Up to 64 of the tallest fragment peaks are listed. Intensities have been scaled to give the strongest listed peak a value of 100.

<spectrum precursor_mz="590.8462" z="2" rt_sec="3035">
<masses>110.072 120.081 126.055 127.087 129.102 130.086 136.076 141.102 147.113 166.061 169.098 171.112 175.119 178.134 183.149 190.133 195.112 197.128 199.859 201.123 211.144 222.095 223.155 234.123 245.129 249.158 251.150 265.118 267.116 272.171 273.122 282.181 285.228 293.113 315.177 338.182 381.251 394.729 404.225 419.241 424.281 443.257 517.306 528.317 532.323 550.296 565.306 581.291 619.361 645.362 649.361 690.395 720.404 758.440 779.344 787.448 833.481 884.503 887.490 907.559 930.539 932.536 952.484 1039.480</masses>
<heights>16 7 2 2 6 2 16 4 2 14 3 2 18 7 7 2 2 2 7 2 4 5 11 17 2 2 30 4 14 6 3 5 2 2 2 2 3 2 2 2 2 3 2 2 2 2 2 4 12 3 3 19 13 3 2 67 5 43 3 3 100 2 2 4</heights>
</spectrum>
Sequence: LHPIAVFIDR
Estimated probability: 99%
Lower-ranked matches: nothing close
Bond coverage: 6 of 9
Protein's organism: Apis mellifera
Precursor neutral mass: 1179.678 Da
Order taken from the database: L1-H2, F7-D9
Fragment assignments: 930.54 (y8); 251.15 (b2); 175.12 (y1); 110.07 (H immonium); 720.40 (y6); 223.16 (a2); 120.08 (F immonium); 833.48 (y7); 282.18 (int(PIA)); 381.25 (int(PIAV)); 273.12 (y2-NH3); 649.36 (y5); 550.30 (y4); 528.32 (int(PIAVF)); 532.32 (b5)
Likely interfering peptide: MYPPASILMR/2 at m/z 589.81, with 419.24 (y3); 619.36 (y5); 690.40 (y6); 787.45 (y7); 884.50 (y8)

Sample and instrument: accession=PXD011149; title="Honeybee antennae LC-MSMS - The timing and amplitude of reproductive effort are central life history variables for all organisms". Source organism: Apis mellifera. Nurse bee antennae homogenized in liquid nitrogen, urea/thiourea/CHAPS lysis, trypsin digestion, high pH reversed-phase fractionation into 7 fractions; nano-LC-MS/MS on Q Exactive HF with EASY-nLC 1200; label-free quantification in PEAKS. The peptides come from proteins digested with trypsin.